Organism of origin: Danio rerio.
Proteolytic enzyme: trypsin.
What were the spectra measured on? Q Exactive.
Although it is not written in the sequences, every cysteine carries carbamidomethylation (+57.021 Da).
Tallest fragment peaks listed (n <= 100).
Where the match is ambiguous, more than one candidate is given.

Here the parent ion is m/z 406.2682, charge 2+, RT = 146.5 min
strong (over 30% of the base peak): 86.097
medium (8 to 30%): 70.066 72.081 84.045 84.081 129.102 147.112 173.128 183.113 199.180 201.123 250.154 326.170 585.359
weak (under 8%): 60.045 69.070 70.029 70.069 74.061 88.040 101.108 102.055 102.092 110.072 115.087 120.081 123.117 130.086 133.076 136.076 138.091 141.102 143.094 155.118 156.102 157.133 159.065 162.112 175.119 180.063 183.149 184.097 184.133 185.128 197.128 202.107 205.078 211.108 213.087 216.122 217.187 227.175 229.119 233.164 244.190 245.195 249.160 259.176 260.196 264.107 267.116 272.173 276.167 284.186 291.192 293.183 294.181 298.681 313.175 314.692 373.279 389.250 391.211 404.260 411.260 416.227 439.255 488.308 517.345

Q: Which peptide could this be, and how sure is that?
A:
1) ILPDLIK [90%]

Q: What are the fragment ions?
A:
70.066: immonium P
84.081: immonium K-NH3
86.097: immonium L/I
88.040: immonium D
101.108: immonium K
129.102: y1-H2O
130.086: y1-NH3
147.112: y1
199.180: a2
227.175: b2
260.196: y2
293.183: y5^2+
326.170: int(LPD)
373.279: y3
411.260: a4
439.255: b4
488.308: y4
585.359: y5

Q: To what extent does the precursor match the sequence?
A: The error is +0.4 ppm, given a calculated m/z of 406.2680.